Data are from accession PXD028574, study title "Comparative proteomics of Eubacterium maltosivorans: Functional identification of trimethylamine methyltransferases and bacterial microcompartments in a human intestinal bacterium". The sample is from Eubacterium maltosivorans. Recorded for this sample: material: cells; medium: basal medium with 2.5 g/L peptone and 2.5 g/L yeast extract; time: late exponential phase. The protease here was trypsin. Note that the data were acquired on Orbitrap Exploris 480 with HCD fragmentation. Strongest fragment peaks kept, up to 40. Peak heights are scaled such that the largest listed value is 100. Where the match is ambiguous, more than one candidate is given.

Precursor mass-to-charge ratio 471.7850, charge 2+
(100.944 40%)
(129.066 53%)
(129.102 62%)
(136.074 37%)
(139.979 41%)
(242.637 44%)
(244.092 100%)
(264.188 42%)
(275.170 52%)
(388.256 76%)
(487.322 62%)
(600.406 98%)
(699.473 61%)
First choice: AGDVLVLAGK
Probability: 99%
Alternative assignments: none close
Elemental formula: C42H75N11O13
Calculated mass: 941.5546 Da
Backbone bonds with an ion: 6 of 9
Order not fixed by the main ion series: A1-G2, A8-K10
Labelled peaks: 129.066 = b(2), 129.102 = y(1)-H2O, 244.092 = b(3), 275.170 = y(3), 388.256 = y(4), 487.322 = y(5), 600.406 = y(6), 699.473 = y(7)